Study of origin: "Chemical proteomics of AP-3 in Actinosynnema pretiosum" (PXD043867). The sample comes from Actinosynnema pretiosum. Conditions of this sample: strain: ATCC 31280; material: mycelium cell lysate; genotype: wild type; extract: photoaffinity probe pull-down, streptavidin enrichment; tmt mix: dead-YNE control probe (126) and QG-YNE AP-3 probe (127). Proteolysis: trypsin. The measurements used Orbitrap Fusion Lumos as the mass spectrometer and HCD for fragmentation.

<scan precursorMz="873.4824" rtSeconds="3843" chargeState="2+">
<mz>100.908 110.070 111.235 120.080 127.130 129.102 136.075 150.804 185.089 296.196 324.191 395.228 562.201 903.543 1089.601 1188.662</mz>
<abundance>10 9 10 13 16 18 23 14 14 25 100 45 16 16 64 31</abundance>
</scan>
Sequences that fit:
#1 [-17.0265]-QLVAYVGLENFLAGLR (strong)
Molecular formula: C82H128N20O22 | Precursor mass error: -0.5 ppm | Intensity explained: 71% | Bond coverage: 4 of 15 | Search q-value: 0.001 | Protein: Aminopeptidase N (pepN, A0AA45LBF1) | Organism: Actinosynnema pretiosum | Neutral mass: 1744.950 Da
Marked peaks: 324.191 b3; 1089.601 y10; 395.228 b4; 1188.662 y11; 296.196 a3; 136.075 imm(Y); 120.080 imm(F)